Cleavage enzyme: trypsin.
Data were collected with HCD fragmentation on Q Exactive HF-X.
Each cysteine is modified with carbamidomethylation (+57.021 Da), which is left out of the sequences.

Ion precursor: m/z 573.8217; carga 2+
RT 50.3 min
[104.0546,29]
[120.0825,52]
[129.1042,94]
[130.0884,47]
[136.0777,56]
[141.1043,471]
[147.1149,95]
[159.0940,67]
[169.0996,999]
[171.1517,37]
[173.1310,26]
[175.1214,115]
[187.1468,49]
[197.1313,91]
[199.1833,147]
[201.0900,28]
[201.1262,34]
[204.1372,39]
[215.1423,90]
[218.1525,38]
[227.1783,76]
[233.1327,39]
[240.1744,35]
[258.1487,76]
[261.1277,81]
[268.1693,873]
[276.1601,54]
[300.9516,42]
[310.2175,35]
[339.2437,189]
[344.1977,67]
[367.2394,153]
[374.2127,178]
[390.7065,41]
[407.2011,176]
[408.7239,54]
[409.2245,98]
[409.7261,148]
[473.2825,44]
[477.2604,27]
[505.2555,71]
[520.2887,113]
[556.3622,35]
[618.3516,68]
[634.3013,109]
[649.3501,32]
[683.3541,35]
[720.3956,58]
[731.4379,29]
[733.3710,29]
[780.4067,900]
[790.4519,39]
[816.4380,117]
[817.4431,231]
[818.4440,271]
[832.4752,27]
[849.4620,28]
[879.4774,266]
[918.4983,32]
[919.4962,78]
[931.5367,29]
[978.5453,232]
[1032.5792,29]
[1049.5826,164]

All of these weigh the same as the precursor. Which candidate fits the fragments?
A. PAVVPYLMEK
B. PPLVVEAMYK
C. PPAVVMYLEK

A, that is, PAVVPYLMEK.

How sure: 99%
Ion assignments: [(169.0996, "b2"), (780.4067, "y6"), (268.1693, "b3"), (141.1043, "a2"), (879.4774, "y7"), (978.5453, "y8"), (339.2437, "a4"), (374.2127, "int. PYL"), (407.2011, "y3"), (1049.5826, "y9"), (367.2394, "b4"), (520.2887, "y4"), (634.3013, "int. PYLME"), (147.1149, "y1"), (129.1042, "y1-H2O"), (197.1313, "int. VP"), (261.1277, "int. PY"), (258.1487, "y2-H2O"), (505.2555, "int. PYLM"), (136.0777, "immonium Y"), (276.1601, "y2"), (130.0884, "y1-NH3"), (473.2825, "int. VPYL"), (390.7065, "y6++"), (233.1327, "int. PY-CO"), (240.1744, "a3"), (683.3541, "y5"), (104.0546, "immonium M")]